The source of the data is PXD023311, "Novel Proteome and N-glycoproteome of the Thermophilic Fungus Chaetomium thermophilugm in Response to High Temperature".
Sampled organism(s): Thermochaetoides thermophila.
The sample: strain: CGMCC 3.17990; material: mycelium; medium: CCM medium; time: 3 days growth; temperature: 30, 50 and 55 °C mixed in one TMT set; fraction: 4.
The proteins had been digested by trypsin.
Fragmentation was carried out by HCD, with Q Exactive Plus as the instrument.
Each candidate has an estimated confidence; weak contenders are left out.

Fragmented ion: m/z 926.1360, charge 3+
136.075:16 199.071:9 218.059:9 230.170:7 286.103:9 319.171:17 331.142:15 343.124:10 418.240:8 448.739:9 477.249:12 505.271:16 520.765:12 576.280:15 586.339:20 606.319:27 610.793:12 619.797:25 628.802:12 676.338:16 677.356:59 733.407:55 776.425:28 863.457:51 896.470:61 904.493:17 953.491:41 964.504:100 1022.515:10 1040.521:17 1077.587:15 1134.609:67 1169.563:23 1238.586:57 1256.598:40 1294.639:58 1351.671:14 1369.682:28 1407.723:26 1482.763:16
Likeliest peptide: (+229.16)-ELNFYGSESILC(+57.02)GITSVATSVSGR [99%]
Formula: C117[13C]4H195N30[15N]O41S; Mass error: -3.2 ppm; Source protein: G protein beta subunit-like protein (CTHT_0026600, G0S6L1); Order taken from the database: E1-N3, S22-R24
What each peak is: 964.50 is y10; 1134.61 is y12; 896.47 is b5; 677.36 is y7; 1294.64 is y13; 1238.59 is b9-H2O; 733.41 is b4; 863.46 is y9; 953.49 is b6; 1256.60 is b9; 776.43 is y8; 1369.68 is b10; 606.32 is y6; 1407.72 is y14; 1169.56 is b8; 586.34 is b3; 319.17 is y3; 1040.52 is b7; 505.27 is y5; 1482.76 is b11; 136.08 is imm Y; 1077.59 is y11; 331.14 is internal LC(+57.02)G; 1351.67 is b10-H2O; 218.06 is internal C(+57.02)G; 418.24 is y4; 230.17 is cleaved tag